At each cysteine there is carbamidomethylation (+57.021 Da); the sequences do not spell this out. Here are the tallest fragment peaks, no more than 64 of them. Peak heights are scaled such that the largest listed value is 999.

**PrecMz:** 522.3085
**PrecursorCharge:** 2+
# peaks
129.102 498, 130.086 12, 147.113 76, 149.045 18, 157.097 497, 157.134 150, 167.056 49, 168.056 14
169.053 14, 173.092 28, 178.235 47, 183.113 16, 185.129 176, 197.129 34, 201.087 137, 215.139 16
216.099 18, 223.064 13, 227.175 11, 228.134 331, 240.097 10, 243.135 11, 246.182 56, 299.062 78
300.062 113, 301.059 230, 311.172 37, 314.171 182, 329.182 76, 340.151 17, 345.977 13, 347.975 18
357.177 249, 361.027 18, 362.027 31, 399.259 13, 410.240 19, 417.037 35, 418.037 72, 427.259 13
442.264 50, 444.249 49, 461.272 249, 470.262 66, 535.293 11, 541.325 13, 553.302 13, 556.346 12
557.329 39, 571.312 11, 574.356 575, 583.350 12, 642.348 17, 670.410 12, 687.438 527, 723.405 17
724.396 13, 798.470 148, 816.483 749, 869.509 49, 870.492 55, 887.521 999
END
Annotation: 129.102 -> a1+; 130.086 -> y1-NH3+; 147.113 -> y1+; 157.097 -> b1+; 173.092 -> int(AE-CO); 201.087 -> int(AE); 215.139 -> int(EI-CO); 216.099 -> int(NT); 227.175 -> int(IL); 228.134 -> b2+; 243.135 -> int(EI); 246.182 -> y2+; 314.171 -> int(AEI); 329.182 -> a3+; 357.177 -> b3+; 442.264 -> a4+; 444.249 -> y4-NH3+; 461.272 -> y4+; 470.262 -> b4+; 556.346 -> y5-H2O+; 557.329 -> y5-NH3+; 574.356 -> y5+; 583.350 -> b5+; 670.410 -> y6-NH3+; 687.438 -> y6+; 798.470 -> y7-H2O+; 816.483 -> y7+; 869.509 -> y8-H2O+; 870.492 -> y8-NH3+; 887.521 -> y8+
Interpretation: [+43.0058]-LAEILNTVK (confidence 85%)
Elemental formula: C46H82N12O15; Calculated mass: 1042.6023 Da; Mass error: +0.2 ppm; From protein: GMP reductase (LOC113494314, A0A7E5VJD3); Location: 113-121; Protein's organism: Trichoplusia ni

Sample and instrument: Species listed for the study: Spodoptera frugiperda and Trichoplusia ni. The proteins had been digested by trypsin. Multiply charged fragments may be listed at their singly charged m/z, since the data were charge-deconvoluted.